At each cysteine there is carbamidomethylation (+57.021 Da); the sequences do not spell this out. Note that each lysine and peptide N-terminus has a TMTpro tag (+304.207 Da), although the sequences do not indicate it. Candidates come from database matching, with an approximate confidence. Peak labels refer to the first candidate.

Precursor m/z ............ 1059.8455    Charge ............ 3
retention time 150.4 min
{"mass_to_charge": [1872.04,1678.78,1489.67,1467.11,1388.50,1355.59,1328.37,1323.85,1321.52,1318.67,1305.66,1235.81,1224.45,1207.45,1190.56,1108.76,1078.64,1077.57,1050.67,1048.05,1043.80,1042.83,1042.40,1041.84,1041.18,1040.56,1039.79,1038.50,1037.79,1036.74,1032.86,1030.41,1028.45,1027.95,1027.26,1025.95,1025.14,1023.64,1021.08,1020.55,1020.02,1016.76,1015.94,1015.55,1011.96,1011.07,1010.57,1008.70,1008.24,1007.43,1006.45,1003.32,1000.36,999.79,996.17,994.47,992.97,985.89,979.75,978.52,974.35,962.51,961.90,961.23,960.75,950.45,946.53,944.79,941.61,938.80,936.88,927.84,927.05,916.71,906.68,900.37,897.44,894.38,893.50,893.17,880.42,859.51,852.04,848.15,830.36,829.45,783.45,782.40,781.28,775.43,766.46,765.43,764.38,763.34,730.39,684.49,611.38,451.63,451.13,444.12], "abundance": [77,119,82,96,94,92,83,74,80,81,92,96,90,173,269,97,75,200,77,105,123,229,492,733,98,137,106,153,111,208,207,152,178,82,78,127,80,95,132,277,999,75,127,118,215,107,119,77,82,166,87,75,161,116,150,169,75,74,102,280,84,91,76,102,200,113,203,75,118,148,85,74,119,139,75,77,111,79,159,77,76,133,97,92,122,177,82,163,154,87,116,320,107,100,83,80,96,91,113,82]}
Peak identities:
mz,ion
765.43,y4
893.50,y5
1007.43,y6
936.88,y13++
994.47,y14++
764.38,b5
978.52,b7
1077.57,b8
1305.66,b10
775.43,b12++
1678.78,b13
897.44,b14++
1235.81,b20++
1041.84,y15-H2O++
1207.45,y18++ or b19++
766.46,y4 iso1
894.38,y5 iso1
1008.24,y6 iso1
1078.64,b8 iso1
Best hit: GSVSETIVIDDEEDM(ox)ETNQGQEK
Match confidence: 99%
Molecular formula: C118[13C]14H215N29[15N]4O54S | Calculated monoisotopic mass: 3176.5164 Da | Precursor error: -0.5 ppm | Share of listed intensity explained: 23% | From protein: Zinc finger MYM-type protein 2 (ZMYM2, Q9UBW7) | Protein's organism: Homo sapiens | Order taken from the database: G1-E5, T6-I7, D11-E12, M15-T17, Q21-K23

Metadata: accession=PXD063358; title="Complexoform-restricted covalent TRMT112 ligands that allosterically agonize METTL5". The origin of the sample is Homo sapiens. Experimental condition: strain: Ramos; material: cells; extract: streptavidin enrichment of probe-labelled proteins (protein-directed ABPP); method: TMT multiplex, MS3, Orbitrap; multiplexed conditions: DMSO or competitors FWG-1A, FWG-1B, FWG-2A, FWG-2B (50 µM, 3 h) followed by alkyne probes FWG-3A, FWG-3B, FWG-4A, FWG-4B (10 µM, 1 h); fraction: 02. Protease: trypsin. Fragmentation technique: CID. Fragment tolerance: 0.5 m/z.